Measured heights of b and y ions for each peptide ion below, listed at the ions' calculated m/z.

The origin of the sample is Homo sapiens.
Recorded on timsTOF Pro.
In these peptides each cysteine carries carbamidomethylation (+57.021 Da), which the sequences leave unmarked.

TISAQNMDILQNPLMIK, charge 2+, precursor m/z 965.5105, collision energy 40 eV
• 373.208 → 7 b(4)
• 391.237 → 100 y(3)
• 501.267 → 97 b(5)
• 601.374 → 43 y(5)
• 615.310 → 20 b(6)
• 715.417 → 20 y(6)
• 746.350 → 38 b(7)
• 843.476 → 64 y(7)
• 861.377 → 34 b(8)
• 956.560 → 30 y(8)
• 1069.644 → 58 y(9)

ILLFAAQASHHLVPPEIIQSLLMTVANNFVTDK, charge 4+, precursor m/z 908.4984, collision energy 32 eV
• 262.140 → 78 y(2)
• 363.187 → 62 y(3)
• 462.256 → 32 y(4)
• 620.306 → 73 y(11)²⁺
• 701.404 → 100 b(13)²⁺
• 723.367 → 6 y(6)
• 776.906 → 66 y(14)²⁺
• 798.456 → 91 b(15)²⁺
• 837.410 → 59 y(7)
• 840.935 → 38 y(15)²⁺
• 908.447 → 37 y(8)
• 919.520 → 69 b(17)²⁺
• 954.019 → 75 y(17)²⁺
• 976.062 → 15 b(18)²⁺
• 1007.516 → 18 y(9)
• 1083.607 → 86 b(20)²⁺
• 1108.563 → 40 y(10)
• 1140.149 → 63 b(21)²⁺
• 1239.604 → 43 y(11)
• 1397.788 → 35 b(26)²⁺

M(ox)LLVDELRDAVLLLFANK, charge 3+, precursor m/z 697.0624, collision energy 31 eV
• 261.127 → 64 b(2)
• 332.193 → 57 y(3)
• 374.211 → 93 b(3)
• 473.279 → 42 b(4)
• 479.261 → 100 y(4)
• 586.803 → 60 b(10)²⁺
• 588.306 → 65 b(5)
• 592.345 → 36 y(5)
• 630.377 → 80 y(11)²⁺
• 636.337 → 79 b(11)²⁺
• 686.919 → 49 y(12)²⁺
• 692.879 → 58 b(12)²⁺
• 705.429 → 30 y(6)
• 717.349 → 42 b(6)
• 749.421 → 71 b(13)²⁺
• 751.440 → 65 y(13)²⁺
• 808.954 → 63 y(14)²⁺
• 818.513 → 30 y(7)
• 858.488 → 48 y(15)²⁺
• 915.016 → 96 b(16)²⁺
• 915.030 → 52 y(16)²⁺
• 971.572 → 49 y(17)²⁺
• 972.037 → 63 b(17)²⁺

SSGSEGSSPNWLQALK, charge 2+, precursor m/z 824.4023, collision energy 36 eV
• 319.125 → 33 b(4)
• 331.234 → 60 y(3)
• 448.167 → 51 b(5)
• 459.293 → 60 y(4)
• 505.189 → 100 b(6)
• 572.377 → 64 y(5)
• 592.221 → 95 b(7)
• 679.253 → 45 b(8)
• 758.456 → 54 y(6)
• 890.349 → 87 b(10)
• 969.552 → 43 y(8)
• 1056.584 → 40 y(9)
• 1076.428 → 47 b(11)
• 1143.616 → 31 y(10)
• 1189.512 → 28 b(12)
• 1200.637 → 21 y(11)

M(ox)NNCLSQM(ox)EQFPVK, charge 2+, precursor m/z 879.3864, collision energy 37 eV
• 262.086 → 100 b(2)
• 376.129 → 73 b(3)
• 490.302 → 63 y(4)
• 618.361 → 26 y(5)
• 864.334 → 45 b(7)
• 1268.470 → 18 b(10)